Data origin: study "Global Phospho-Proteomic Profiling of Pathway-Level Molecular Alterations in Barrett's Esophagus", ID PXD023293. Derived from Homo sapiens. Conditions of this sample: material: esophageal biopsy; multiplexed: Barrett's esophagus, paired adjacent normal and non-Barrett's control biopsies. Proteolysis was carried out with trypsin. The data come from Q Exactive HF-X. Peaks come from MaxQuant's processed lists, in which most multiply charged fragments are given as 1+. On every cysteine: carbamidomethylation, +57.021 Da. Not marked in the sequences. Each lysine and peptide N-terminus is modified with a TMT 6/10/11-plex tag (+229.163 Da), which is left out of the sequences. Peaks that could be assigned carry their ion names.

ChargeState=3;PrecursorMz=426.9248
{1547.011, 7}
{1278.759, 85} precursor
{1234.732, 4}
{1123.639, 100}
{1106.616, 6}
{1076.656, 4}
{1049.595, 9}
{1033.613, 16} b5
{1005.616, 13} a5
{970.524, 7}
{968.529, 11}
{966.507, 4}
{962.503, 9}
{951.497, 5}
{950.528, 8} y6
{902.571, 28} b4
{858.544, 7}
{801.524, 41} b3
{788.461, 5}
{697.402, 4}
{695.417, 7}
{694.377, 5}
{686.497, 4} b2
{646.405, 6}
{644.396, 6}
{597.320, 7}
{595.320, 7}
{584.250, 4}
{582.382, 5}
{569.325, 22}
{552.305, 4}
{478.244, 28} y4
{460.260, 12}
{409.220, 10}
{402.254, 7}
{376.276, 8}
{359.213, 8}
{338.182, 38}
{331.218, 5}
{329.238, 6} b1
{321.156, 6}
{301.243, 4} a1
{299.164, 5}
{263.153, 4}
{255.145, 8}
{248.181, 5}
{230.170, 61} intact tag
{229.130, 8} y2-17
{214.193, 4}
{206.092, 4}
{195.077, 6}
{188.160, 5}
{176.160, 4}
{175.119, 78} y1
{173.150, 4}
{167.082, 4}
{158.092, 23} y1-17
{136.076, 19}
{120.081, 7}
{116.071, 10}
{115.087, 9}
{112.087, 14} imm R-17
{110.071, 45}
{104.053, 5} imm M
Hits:
#1 VKDTMAR (0.98)
Elemental formula: C49[13C]8H101N13[15N]2O15S
Theoretical neutral mass: 1277.7531 Da
Explained intensity: 46%
Neutral mass: 1277.753 Da
Order not shown by the fragments: none